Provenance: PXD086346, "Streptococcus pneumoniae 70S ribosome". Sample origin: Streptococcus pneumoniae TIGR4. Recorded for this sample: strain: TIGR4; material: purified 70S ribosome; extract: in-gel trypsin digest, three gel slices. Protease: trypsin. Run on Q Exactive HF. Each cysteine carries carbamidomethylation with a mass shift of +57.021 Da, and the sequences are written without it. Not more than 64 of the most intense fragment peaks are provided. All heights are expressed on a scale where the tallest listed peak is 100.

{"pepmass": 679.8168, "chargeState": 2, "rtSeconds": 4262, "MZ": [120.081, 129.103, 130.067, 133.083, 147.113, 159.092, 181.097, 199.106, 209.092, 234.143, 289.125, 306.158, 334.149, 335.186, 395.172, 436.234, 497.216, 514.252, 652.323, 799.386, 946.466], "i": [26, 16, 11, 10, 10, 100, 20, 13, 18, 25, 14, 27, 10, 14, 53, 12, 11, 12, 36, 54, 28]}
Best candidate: EPWFFSETTSK - 99%
Mass error: +0.0 ppm; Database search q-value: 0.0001; Source protein: Glycosyl hydrolase, family 31 (SP_0312, A0A0H2UNJ3); Location: 390-400; Order taken from the database: E1-W3, S6-E7
Peak assignments: 159.092 (imm W) | 799.386 (y7+) | 395.172 (b3-H2O+) | 652.323 (y6+) | 946.466 (y8+) | 120.081 (imm F) | 234.143 (y2+) | 209.092 (b2-H2O+) | 129.103 (y1-H2O+) | 335.186 (y3+) | 199.106 (a2+) | 436.234 (y4+) | 147.113 (y1+)